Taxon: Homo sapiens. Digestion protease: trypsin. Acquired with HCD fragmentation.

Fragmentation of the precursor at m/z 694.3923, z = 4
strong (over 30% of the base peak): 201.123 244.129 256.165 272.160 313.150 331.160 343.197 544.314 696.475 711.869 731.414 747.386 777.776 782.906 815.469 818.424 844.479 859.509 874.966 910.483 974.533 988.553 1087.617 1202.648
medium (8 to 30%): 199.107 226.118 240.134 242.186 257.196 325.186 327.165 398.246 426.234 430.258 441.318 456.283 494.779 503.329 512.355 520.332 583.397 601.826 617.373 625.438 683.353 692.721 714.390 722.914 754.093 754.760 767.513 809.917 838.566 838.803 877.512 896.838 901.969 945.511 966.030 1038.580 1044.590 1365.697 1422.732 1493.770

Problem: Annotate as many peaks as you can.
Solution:
- 818.424: y15²⁺
- 974.533: y18²⁺
- 731.414: y6
- 910.483: y17²⁺
- 782.906: y14²⁺
- 777.776: y22³⁺
- 244.129: b3
- 747.386: y13²⁺
- 988.553: y8
- 711.869: y12²⁺
- 859.509: y7
- 874.966: y16²⁺
- 313.150: b4-H2O
- 201.123: internal SL
- 1202.648: y10
- 256.165: internal LAA
- 331.160: b4
- 1087.617: y9
- 815.469: y23³⁺
- 343.197: internal SLAA
- 544.314: y9²⁺
- 272.160: internal SLA
- 1038.580: y19²⁺
- 1422.732: y12
- 617.373: y5
- 430.258: y7²⁺
- 242.186: y2-H2O
- 683.353: y11²⁺
- 754.093: y21³⁺
- 601.826: y10²⁺
- 426.234: b5-H2O
- 1493.770: y13
- 494.779: y8²⁺
- 441.318: internal ALKK
- 226.118: b3-H2O
- 809.917: y15-NH3²⁺
- 257.196: internal KK
- 901.969: y17-NH3²⁺
- 692.721: y19³⁺
- 503.329: y4
- 1365.697: y11
- 714.390: y6-NH3

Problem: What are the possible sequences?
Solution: SGVSLAALKKALAAAGYDVEKNNSRIK
P(correct): 99%

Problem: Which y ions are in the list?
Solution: y4, y5, y6, y7, y8, y9, y10, y11, y12, y13, y14, y15, y16, y17, y18, y19, y21, y22 and y23.

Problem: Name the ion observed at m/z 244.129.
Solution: The signal at m/z 244.129 corresponds to b3, namely the first 3 residues (SGV), charge 1+.

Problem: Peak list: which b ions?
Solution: b3 and b4.